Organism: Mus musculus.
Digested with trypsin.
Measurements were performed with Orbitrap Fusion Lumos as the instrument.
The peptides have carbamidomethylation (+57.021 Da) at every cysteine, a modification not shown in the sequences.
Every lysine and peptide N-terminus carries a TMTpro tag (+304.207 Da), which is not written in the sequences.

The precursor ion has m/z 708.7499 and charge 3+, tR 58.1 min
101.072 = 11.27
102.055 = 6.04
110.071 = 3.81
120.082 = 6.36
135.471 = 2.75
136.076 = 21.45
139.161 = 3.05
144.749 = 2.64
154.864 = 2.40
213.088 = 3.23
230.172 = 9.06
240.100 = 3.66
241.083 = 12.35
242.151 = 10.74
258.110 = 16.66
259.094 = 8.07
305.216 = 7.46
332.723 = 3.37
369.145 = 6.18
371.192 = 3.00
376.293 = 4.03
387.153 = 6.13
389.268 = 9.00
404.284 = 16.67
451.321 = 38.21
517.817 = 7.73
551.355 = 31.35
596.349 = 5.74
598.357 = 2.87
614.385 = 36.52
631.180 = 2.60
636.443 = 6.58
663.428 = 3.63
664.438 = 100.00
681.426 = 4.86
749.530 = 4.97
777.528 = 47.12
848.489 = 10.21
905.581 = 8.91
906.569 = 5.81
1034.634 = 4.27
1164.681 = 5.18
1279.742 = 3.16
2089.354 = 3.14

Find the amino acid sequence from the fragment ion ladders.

The precursor appears at m/z 708.7499 with charge 3+; its neutral mass is 2123.228 Da.

For the y series, read from the C-terminus and start from water plus a proton (19.018):
y1 451.321: +432.303 = K(+304.21)
y2 614.385: +163.064 = Y
y4 848.489: +234.104 = tentatively A + Y, or F + S, or H + P, order unknown
From the final y ion to the full peptide (MH+): 1275.75 = an unassigned stretch

Reading the b ions from the N-terminus, with a proton (1.007) as the start:
b1 404.284: +403.277 = V with the terminal +304.21
b2 551.355: +147.071 = F
b3 664.438: +113.083 = L/I
b4 777.528: +113.090 = L/I
b5 905.581: +128.053 = Q
b6 1034.634: +129.053 = E

The complement of y 848.489 lies 242.12 from b 1034.634: tentatively E + L/I, or N + Q, order unknown

Reading, N- to C-terminus: VFLLQE(242.12 Da)(234.104 Da)YK (unresolved stretches are given as masses). Any L could be I.

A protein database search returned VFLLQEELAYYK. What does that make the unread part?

242.12: EL, 242.127 by calculation
234.104: AY, 234.100 by calculation
Its calculated mass is 2123.216 Da, and the precursor gives 2123.228.

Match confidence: 0.99
Fragment ions: Q immonium = 101.072, E immonium = 102.055, F immonium = 120.082, Y immonium = 136.076, int(QE-H2O) = 240.100, int(EE-H2O) = 241.083, int(LQ) = 242.151, int(QE) = 258.110, int(EE) = 259.094, whole tag = 305.216, int(QEE-H2O) = 369.145, int(LQE) = 371.192, a(1) = 376.293, int(QEE) = 387.153, b(1) = 404.284, y(1) = 451.321, b(2) = 551.355, y(2) = 614.385, a(3) = 636.443, b(3) = 664.438, a(4) = 749.530, b(4) = 777.528, y(4) = 848.489, b(5) = 905.581, b(6) = 1034.634